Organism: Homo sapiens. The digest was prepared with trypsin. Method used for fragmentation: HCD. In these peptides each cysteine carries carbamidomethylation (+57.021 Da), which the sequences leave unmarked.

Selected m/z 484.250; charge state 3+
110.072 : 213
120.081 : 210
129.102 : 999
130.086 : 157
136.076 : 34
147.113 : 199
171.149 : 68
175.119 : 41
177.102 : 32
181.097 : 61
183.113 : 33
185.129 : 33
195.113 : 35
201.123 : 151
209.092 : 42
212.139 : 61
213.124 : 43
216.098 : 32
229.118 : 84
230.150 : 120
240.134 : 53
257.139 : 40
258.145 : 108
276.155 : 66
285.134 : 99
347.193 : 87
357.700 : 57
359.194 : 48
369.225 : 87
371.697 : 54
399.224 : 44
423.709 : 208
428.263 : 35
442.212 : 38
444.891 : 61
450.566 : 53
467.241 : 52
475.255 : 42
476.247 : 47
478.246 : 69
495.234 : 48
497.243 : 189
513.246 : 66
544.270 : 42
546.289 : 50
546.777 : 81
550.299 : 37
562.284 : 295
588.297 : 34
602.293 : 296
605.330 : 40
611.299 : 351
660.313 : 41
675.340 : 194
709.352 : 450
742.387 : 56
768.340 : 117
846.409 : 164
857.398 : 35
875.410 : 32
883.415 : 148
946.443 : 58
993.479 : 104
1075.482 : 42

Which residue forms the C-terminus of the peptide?
Residue: lysine (K).

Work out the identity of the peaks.
y1 147.113 | y2 276.155 | y3 347.193 | y4 475.255 | y5 562.284 | y6 709.352 | y7 846.409 | y7²⁺ 423.709 | y8 993.479 | y8²⁺ 497.243 | y9²⁺ 546.777 | y10²⁺ 611.299 | y11²⁺ 675.340 | y11³⁺ 450.566 | b2 230.150 | b3 359.194 | b5 605.330 | b6 742.387 | b6²⁺ 371.697 | b10²⁺ 588.297 | y1-H2O 129.102 | y1-NH3 130.086 | y2-H2O 258.145 | y5-H2O 544.270 | y10-H2O²⁺ 602.293 | b2-H2O 212.139 | b2-NH3 213.124 | parent-H2O³⁺ 478.246 | int. EV-CO 201.123 | int. SQ 216.098 | int. EV 229.118 | int. FH-CO 257.139 | int. FH 285.134 | int. EVFH 513.246 | imm. H 110.072 | imm. F 120.081

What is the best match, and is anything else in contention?
TKEVFHFSQAEK 99%